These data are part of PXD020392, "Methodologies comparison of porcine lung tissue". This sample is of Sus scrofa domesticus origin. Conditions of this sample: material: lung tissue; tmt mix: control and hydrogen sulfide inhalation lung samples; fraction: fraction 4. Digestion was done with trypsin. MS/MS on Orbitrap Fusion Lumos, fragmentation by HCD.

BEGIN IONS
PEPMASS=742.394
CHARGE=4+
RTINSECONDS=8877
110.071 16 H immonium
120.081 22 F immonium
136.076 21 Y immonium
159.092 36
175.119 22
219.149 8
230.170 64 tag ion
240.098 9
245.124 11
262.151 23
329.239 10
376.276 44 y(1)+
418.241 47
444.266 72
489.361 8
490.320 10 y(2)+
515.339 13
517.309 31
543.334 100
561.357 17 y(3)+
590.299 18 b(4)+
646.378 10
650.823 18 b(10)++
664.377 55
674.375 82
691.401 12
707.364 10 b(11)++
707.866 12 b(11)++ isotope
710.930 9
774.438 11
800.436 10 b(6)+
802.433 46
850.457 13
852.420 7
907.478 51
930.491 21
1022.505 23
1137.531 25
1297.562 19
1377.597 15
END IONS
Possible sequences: {"[TMT6plex]-SASDPIHTFDLYGSEVVTGTVANK[TMT6plex]": 0.90}
Modifications: a TMT 6/10/11-plex tag on the N-terminus and a TMT 6/10/11-plex tag on K24
Chemical formula: C126[13C]8H210N30[15N]2O43
Theoretical neutral mass: 2965.5439 Da
Intensity explained: 25%
Bond coverage: 7 of 23
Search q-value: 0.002
Neutral mass: 2965.547 Da
Probably mixed in: [TMT6plex]-VDVMQQC[Carbamidomethyl]DDGWFVGVSR (3+), giving 175.12 [y(1)+], 262.15 [y(2)+], 418.24 [y(4)+], 444.27 [b(2)+], 517.31 [y(5)+], 543.33 [b(3)+], 664.38 [y(6)+], 674.38 [b(4)+], 802.43 [b(5)+], 850.46 [y(7)+], 907.48 [y(8)+], 930.49 [b(6)+], 1022.51 [y(9)+], 1137.53 [y(10)+], 1297.56 [y(11)+], 1377.60 [b(10)+]